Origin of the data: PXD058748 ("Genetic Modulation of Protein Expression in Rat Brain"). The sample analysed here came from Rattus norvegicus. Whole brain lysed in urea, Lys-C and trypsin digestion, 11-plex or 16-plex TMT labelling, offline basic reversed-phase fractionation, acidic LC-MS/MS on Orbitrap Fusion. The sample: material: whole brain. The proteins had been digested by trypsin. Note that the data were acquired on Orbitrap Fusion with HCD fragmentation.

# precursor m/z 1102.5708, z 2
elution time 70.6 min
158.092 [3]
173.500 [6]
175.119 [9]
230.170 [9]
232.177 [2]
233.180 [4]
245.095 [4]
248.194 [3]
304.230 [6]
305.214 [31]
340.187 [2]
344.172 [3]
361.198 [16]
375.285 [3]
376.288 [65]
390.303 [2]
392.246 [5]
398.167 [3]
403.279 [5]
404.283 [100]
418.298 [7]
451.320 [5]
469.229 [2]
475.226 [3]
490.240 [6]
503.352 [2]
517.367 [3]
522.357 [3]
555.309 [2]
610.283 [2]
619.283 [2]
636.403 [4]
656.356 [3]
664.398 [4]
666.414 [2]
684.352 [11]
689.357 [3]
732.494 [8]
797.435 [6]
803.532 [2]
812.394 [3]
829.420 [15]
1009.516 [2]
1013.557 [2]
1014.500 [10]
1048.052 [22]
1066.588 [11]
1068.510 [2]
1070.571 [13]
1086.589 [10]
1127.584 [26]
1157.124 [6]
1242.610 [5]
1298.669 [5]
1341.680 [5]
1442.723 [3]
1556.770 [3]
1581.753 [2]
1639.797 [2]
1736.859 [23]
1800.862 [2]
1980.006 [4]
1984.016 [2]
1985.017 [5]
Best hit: [TMTpro]-VPM[Oxidation]NTVDLGQPIEEWR (0.99)
Intensity explained: 65%
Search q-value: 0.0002
Neutral mass: 2203.127 Da
Stretches of unproven order: P2-M3, G9-Q10, P11-I12
Matched peaks:
158.092 y1-17
175.119 y1
245.095 PM[Oxidation] internal
305.214 cleaved tag
340.187 PIE internal
344.172 y2-17
361.198 y2
376.288 a1
404.283 b1
469.229 PIEE internal
490.240 y3
619.283 y4
812.394 y6-17
829.420 y6
1013.557 b7-64
1014.500 y8
1070.571 precursor-64(2+)
1127.584 y9
1242.610 y10
1341.680 y11
1442.723 y12
1556.770 y13
1639.797 y14-64
1736.859 y15-64
1800.862 y15